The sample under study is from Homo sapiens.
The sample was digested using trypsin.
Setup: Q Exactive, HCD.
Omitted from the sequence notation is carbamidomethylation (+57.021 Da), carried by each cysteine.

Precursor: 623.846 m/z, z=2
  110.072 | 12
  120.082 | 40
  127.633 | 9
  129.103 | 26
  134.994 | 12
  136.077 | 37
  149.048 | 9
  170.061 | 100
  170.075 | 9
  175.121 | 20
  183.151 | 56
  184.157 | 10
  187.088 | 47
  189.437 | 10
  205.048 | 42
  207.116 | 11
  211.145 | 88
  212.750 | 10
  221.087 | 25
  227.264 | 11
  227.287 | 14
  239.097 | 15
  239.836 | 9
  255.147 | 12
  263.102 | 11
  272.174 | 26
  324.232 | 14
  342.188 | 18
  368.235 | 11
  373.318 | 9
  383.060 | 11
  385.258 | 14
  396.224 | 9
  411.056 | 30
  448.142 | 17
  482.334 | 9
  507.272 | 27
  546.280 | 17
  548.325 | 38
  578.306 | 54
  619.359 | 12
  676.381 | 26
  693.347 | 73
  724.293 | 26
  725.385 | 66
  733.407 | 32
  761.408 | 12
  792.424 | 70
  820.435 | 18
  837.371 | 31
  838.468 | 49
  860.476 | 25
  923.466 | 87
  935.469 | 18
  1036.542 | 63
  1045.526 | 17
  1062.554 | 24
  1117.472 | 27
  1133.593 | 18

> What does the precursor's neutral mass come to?
Subtract 1.00728 from the m/z and multiply the result by 2: 1245.677 Da.

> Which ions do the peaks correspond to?
* 120.08 = immonium F
* 175.12 = y1
* 183.15 = a2
* 211.15 = b2
* 324.23 = b3
* 342.19 = int(PLM)
* 546.28 = y4
* 693.35 = y5
* 792.42 = y6
* 923.47 = y7
* 1036.54 = y8
* 1133.59 = y9

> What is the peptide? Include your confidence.
1) LPLMVFANWR (confidence 0.99)